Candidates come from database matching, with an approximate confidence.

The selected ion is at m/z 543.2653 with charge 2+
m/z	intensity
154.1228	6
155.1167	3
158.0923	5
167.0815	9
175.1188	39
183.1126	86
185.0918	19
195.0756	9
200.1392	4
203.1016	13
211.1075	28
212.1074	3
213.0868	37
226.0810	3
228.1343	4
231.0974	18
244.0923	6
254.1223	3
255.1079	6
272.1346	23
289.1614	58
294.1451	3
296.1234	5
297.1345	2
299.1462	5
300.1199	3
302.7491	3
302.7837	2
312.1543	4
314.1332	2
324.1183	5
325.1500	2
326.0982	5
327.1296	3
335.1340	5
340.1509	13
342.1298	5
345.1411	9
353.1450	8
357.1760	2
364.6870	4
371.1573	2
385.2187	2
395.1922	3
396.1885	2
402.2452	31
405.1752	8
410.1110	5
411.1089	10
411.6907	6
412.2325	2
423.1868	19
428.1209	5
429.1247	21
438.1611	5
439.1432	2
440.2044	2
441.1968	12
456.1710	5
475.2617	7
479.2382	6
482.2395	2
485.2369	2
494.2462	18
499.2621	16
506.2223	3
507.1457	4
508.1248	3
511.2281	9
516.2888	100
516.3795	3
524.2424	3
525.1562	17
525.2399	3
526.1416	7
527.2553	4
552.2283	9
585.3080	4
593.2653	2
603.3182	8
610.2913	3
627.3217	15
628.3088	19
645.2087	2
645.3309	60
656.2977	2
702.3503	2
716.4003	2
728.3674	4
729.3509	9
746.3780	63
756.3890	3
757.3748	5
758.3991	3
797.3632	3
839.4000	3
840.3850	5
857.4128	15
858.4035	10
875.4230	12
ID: (pyro)-QVETENINR
Confidence in the match: 0.99
Modifications: cyclisation to pyroglutamate on the N-terminus | Calculated monoisotopic mass: 1084.5149 Da | Intensity explained: 69% | Protein match: Coiled-coil domain-containing protein (CHLRE_14g629500v5, A0A2K3CYL1) | Neutral mass: 1084.516 Da | Order taken from the database: Q1-V2
Assignments:
175.1188  y1
289.1614  y2
402.2452  y3
516.2888  y4
645.3309  y5
746.3780  y6
875.4230  y7
211.1075  b2
340.1509  b3
441.1968  b4
797.3632  b7
158.0923  y1-NH3
272.1346  y2-NH3
385.2187  y3-NH3
499.2621  y4-NH3
627.3217  y5-H2O
628.3088  y5-NH3
728.3674  y6-H2O
729.3509  y6-NH3
364.6870  y6-H2O++
857.4128  y7-H2O
479.2382  y8-NH3++
423.1868  b4-H2O
552.2283  b5-H2O
183.1126  a2
312.1543  a3
200.1392  internal NI-CO
203.1016  internal ET-CO
213.0868  internal ET-H2O
226.0810  internal EN-H2O
228.1343  internal NI
231.0974  internal ET
244.0923  internal EN
327.1296  internal TEN-H2O
345.1411  internal TEN
357.1760  internal ENI

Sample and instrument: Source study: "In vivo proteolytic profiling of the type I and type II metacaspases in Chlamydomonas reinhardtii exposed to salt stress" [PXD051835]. The sample was sourced from Chlamydomonas reinhardtii. Experimental condition: material: cells; extract: N-terminal peptides enriched by strong cation exchange; mix: wild type (light label) and metacaspase mutant (heavy label). The proteins had been digested by trypsin. For these measurements the instrument was Q Exactive HF and fragmentation was done by HCD.